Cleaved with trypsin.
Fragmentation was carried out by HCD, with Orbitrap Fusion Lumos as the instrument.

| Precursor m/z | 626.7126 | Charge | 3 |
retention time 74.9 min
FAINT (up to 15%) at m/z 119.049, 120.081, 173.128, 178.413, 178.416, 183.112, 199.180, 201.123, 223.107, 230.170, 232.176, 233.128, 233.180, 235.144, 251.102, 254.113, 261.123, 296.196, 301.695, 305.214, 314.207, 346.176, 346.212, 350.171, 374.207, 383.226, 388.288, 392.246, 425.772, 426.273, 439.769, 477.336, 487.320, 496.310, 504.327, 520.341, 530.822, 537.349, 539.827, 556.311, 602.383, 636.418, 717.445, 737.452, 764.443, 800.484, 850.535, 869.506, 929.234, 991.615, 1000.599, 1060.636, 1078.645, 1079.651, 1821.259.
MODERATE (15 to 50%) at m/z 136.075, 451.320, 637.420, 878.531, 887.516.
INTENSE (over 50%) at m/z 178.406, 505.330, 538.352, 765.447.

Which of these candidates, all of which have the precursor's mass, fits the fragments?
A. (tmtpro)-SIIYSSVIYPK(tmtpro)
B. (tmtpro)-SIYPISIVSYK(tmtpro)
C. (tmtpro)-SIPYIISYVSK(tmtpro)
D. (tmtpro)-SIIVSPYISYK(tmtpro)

The answer is C.

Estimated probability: 0.99
Labelled peaks:
b4 765.447
y2 538.352
b2 505.330
b5 878.531
y3 637.420
Y immonium 136.075
y1 451.320
y5 887.516
b7-H2O 1060.636
b1 392.246
internal-SY-CO 223.107
y4 800.484
internal-IIS-H2O 296.196
a4 737.452
a2 477.336
b2-H2O 487.320
a5 850.535
tag ion 305.214
b6 991.615
internal-PY 261.123
internal-IS 201.123
b3 602.383
internal-SY 251.102
internal-PY-CO 233.128
y6 1000.599
b7 iso1 1079.651
internal-IIS 314.207
internal-IS-CO 173.128
b7 1078.645
internal-IS-H2O 183.112
internal-IPY 374.207
y2-H2O 520.341
y5-H2O 869.506
internal-SYV 350.171